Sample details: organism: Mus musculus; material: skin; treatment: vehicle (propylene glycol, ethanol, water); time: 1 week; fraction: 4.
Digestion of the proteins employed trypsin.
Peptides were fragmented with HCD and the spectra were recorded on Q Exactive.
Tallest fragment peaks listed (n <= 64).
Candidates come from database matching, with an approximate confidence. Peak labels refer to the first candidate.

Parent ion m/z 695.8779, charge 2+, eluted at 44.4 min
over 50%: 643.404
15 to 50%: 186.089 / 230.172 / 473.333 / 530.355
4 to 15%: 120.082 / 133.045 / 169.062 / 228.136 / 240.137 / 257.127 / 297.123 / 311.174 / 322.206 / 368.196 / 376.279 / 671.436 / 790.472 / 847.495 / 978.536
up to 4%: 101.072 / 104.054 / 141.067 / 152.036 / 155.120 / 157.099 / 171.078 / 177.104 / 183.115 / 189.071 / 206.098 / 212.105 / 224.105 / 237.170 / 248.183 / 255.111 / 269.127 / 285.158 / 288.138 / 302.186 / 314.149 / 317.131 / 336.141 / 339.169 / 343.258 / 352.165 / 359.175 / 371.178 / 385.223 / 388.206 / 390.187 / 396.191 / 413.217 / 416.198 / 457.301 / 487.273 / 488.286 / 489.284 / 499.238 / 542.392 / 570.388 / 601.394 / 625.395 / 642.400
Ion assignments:
643.404 → y4
473.333 → y2
230.172 → whole tag
530.355 → y3
186.089 → b2
847.495 → y6
978.536 → y7
120.082 → imm(F)
376.279 → y1
228.136 → int AGV
297.123 → b4-NH3
790.472 → y5
169.062 → b2-NH3
257.127 → b3
101.072 → imm(Q)
171.078 → int P(ox)G
104.054 → imm(M)
314.149 → b4
385.223 → a5
396.191 → b5-NH3
625.395 → y4-H2O
189.071 → int MG
288.138 → int GVM
157.099 → int GV
359.175 → int AGVM
336.141 → int MGF
413.217 → b5
Proposed peptides:
1) GQAGVMGFP(ox)GPK(tmt) (0.99)
Modified residues: oxidation on P9 and a TMT 6/10/11-plex tag on K12 | Calculated monoisotopic mass: 1389.7278 Da | Error: +9.7 ppm | Share of listed intensity explained: 72% | Bond coverage: 10 of 11 | Source protein: Collagen alpha-1(I) chain (Col1a1, P11087)